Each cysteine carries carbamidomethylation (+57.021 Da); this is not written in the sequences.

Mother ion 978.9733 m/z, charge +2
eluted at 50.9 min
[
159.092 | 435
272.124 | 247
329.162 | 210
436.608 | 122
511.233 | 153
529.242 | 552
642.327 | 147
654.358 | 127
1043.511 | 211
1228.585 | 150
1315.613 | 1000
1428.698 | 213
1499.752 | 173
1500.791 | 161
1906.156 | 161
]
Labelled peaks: imm W at 159.092, b3 at 272.124, internal AAW at 329.162, b5-18 at 511.233, b5 at 529.242, b6 at 642.327, y5 at 654.358, y10 at 1043.511, y12 at 1228.585, y13 at 1315.613, y14 at 1428.698, y15 at 1499.752
Matches: {"EAAWAISNATSGGSHEQIK": "probable, 90%"}
Modified residues: none
Precursor mass error: -0.9 ppm
Matched intensity: 89%
Bond coverage: 7 of 18

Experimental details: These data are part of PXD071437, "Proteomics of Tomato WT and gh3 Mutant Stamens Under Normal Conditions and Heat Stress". Taxonomy: Solanum lycopersicum. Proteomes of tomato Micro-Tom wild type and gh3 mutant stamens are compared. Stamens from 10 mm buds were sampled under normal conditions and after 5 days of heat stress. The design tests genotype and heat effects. Recorded for this sample: strain: Micro-Tom; material: stamens from 10 mm floral buds. Protein digestion was performed with trypsin. Source instrument: Q Exactive.